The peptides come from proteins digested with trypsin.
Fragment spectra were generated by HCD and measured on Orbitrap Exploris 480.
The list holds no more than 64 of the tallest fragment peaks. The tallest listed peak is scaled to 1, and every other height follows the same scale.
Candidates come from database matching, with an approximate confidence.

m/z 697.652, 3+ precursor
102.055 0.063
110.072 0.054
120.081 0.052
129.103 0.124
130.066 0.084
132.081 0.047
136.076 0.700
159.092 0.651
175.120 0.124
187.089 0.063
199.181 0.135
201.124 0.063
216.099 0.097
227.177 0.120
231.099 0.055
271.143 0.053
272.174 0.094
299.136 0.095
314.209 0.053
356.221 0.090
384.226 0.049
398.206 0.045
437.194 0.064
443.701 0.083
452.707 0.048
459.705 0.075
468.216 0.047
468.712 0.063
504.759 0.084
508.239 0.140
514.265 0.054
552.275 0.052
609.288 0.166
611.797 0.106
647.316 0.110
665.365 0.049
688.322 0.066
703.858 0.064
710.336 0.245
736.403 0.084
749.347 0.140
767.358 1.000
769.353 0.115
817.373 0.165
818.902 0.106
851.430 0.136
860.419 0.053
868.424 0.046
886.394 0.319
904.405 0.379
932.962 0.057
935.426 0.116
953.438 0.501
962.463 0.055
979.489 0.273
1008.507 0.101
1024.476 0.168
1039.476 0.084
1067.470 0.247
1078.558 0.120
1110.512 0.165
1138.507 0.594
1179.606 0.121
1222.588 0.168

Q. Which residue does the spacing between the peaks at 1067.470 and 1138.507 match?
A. gap=71.037; residue=alanine (A); residue mass=71.037

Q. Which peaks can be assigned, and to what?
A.
102.055	a1
136.076	immonium Y
159.092	immonium W
175.120	y1
443.701	b8-H2O++
452.707	b8++
468.216	y8-H2O++
468.712	y8-NH3++
508.239	y4
514.265	b4
609.288	y5
710.336	y6
749.347	y7-H2O
767.358	y7
817.373	b7
886.394	b8-H2O
904.405	b8
935.426	y8-H2O
953.438	y8
1024.476	y9
1039.476	a9
1067.470	b9
1110.512	a10
1138.507	b10

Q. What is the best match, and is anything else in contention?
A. ERVESSESYAWGTTAMMR (99%)

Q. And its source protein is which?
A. Type I secretion outer membrane protein, TolC family (DVU_1013, Q72DB6, Nitratidesulfovibrio vulgaris), residues 298 to 315.

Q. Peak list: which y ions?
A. y1, y4, y5, y6, y7, y8 and y9.